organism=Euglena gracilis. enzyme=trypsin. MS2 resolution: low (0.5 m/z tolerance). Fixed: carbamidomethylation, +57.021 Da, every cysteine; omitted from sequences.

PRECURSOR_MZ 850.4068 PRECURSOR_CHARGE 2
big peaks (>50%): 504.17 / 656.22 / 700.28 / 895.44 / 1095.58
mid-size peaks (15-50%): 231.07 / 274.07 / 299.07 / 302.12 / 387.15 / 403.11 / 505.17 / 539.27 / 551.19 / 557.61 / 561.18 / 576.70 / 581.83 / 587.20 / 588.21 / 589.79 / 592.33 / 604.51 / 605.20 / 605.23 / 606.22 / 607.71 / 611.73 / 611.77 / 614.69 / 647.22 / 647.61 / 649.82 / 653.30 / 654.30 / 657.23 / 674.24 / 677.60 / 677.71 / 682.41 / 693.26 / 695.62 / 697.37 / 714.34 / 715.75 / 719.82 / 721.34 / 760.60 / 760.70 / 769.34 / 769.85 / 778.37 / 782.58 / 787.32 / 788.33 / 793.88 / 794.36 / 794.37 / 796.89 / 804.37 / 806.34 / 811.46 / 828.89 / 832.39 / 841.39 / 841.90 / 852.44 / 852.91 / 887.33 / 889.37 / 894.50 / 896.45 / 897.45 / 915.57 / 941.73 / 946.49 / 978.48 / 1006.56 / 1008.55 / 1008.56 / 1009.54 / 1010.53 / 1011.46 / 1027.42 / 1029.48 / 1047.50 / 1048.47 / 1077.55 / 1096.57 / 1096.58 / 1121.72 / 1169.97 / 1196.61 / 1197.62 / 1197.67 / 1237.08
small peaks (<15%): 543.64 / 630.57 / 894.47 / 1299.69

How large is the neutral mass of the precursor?
1698.799 Da [(m/z − 1.00728) × 2].

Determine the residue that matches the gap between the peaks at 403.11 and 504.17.
The residue matching the gap of 101.06 is threonine (T), residue mass 101.05.

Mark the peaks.
274.07 b3, 403.11 b4, 504.17 b5, 505.17 b5 13C, 587.20 b6-H2O, 605.23 b6, 653.30 y5, 674.24 b7-H2O, 714.34 y11^2+, 778.37 y12^2+, 787.32 b8-H2O, 841.39 parent-H2O^2+, 895.44 y6, 896.45 y6 13C, 1008.56 y7, 1029.48 b9-H2O, 1047.50 b9, 1077.55 y8-H2O, 1095.58 y8, 1096.57 y8 13C, 1196.61 y9, 1197.62 y9 13C

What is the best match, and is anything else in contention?
SGEETTSLK[GG]DYVTR (very high, 99%)

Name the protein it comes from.
Heat shock protein 90 (Q6WGI6), residues 418 to 431; it is shared, with other genes numbering 1.

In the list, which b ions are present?
b3, b4, b5, b6 and b9.